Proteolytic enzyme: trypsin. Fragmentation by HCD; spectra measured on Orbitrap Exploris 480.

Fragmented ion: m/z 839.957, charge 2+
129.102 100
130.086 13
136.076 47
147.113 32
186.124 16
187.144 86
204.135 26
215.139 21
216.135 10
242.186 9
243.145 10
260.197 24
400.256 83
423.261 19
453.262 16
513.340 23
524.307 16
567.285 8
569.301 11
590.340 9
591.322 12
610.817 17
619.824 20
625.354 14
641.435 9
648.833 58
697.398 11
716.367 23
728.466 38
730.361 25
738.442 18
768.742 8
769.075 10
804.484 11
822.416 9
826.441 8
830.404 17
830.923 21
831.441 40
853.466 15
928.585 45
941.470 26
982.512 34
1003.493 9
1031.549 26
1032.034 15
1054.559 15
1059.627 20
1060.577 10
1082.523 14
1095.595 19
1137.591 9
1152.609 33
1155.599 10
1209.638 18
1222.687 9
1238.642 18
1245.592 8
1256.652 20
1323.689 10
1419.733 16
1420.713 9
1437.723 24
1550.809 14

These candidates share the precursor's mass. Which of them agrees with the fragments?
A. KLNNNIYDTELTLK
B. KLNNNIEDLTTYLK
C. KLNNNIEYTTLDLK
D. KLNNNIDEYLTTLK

Choice B, KLNNNIEDLTTYLK.

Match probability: 0.99
Labelled peaks: 129.102 is y1-H2O; 130.086 is y1-NH3; 136.076 is imm(Y); 147.113 is y1; 242.186 is b2; 260.197 is y2; 423.261 is y3; 524.307 is y4; 567.285 is b5-NH3; 569.301 is b10-H2O²⁺; 619.824 is b11-H2O²⁺; 625.354 is y5; 697.398 is b6; 738.442 is y6; 826.441 is b7; 831.441 is prec-NH3²⁺; 853.466 is y7; 941.470 is b8; 982.512 is y8; 1054.559 is b9; 1095.595 is y9; 1137.591 is b10-H2O; 1155.599 is b10; 1209.638 is y10; 1238.642 is b11-H2O; 1256.652 is b11; 1323.689 is y11; 1420.713 is y12-NH3; 1437.723 is y12; 1550.809 is y13